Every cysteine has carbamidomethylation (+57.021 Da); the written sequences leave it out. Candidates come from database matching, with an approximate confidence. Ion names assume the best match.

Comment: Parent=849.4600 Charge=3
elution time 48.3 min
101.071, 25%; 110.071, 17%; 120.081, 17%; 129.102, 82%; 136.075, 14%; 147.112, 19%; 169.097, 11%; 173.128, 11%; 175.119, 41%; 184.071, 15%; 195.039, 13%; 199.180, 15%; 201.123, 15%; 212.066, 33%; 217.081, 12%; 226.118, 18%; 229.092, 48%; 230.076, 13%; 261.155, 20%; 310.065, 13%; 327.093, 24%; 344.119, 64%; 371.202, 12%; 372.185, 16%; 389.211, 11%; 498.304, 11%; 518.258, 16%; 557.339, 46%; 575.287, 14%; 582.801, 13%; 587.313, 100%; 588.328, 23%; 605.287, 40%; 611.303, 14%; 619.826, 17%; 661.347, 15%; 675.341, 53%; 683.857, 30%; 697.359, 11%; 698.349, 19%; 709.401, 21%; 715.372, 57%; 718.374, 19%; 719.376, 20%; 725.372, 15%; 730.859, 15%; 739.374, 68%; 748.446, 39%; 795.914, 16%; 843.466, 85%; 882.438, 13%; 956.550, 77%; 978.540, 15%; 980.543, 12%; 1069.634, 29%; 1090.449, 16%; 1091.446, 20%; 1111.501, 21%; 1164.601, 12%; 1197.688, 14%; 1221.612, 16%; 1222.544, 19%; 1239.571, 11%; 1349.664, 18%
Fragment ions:
m/z 587.313: y5
m/z 843.466: y7
m/z 956.550: y8
m/z 739.374: b13 2+
m/z 715.372: y6
m/z 675.341: b12 2+
m/z 175.119: y1
m/z 748.446: b6
m/z 1069.634: y9
m/z 101.071: immonium Q
m/z 698.349: y6-NH3
m/z 226.118: internal QP
m/z 1349.664: b12
m/z 110.071: immonium H
m/z 795.914: b14 2+
m/z 1221.612: b11
m/z 199.180: a2
m/z 730.859: b13-NH3 2+
m/z 1197.688: y10
m/z 582.801: b10 2+
m/z 1164.601: b10
m/z 980.543: b17 2+
m/z 217.081: internal SE
m/z 498.304: b4
m/z 697.359: y6-H2O
Possible peptides: {"IIDRIHGTEEGQQILKQPVSER": "99%"}
Mods: none
Calculated monoisotopic mass: 2545.3612 Da
Precursor mass error: -1.2 ppm
Species: Homo sapiens
Observed mass: 2545.358 Da
Order taken from the database: I1-R4, I5-H6, G7-E10, P18-E21

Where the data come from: The sample was obtained from Homo sapiens. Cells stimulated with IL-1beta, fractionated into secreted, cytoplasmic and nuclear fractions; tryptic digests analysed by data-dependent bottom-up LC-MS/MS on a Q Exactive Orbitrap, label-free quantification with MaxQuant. Recorded for this sample: strain: HUVEC (primary human umbilical vein endothelial cells); material: endothelial cells; treatment: interleukin 1-beta; extract: nuclear protein fraction; method: label-free DDA, Q Exactive. Proteins were proteolysed with trypsin. Method used for fragmentation: HCD.